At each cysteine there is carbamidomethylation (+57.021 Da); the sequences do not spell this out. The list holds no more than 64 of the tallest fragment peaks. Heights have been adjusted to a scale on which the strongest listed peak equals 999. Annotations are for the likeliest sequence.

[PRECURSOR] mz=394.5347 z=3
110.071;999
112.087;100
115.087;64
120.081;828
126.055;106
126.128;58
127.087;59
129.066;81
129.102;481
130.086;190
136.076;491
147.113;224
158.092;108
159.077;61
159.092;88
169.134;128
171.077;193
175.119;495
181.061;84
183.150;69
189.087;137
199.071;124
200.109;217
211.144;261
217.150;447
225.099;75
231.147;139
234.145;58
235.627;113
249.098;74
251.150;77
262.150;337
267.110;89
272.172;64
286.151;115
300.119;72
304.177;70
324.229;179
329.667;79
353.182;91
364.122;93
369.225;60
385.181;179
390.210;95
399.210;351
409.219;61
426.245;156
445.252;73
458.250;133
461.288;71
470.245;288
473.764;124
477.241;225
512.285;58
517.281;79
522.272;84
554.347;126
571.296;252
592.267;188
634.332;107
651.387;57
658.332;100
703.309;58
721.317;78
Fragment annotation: 112.087 -> R-NH3 immonium | 120.081 -> F immonium | 158.092 -> y1-NH3 | 171.077 -> b2-CH4SO | 175.119 -> y1 | 304.177 -> y2-H2O | 409.219 -> y3 | 445.252 -> y7^2 | 473.764 -> y8^2 | 517.281 -> y9^2 | 634.332 -> y5
Shortlist:
- M(ox)SGVRPQSFR picked at isotope +1 | 0.80

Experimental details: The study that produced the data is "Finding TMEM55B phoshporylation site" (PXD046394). Sample species: Homo sapiens. The study asks how the lysosomal protein TMEM55B responds to oxidative stress, including its interactors, phosphorylation and ubiquitination. GFP-tagged wild-type TMEM55B was pulled down from U2OS cells treated with or without sodium arsenite, and the bound proteins were identified by mass spectrometry. The sample: strain: U2OS; material: cells; genotype: TMEM55B wild type-GFP expression (adenovirus); extract: GFP pull-down, gel band, chymotrypsin digest. The peptide ions were fragmented by HCD; the mass spectrometer was Orbitrap Fusion Lumos.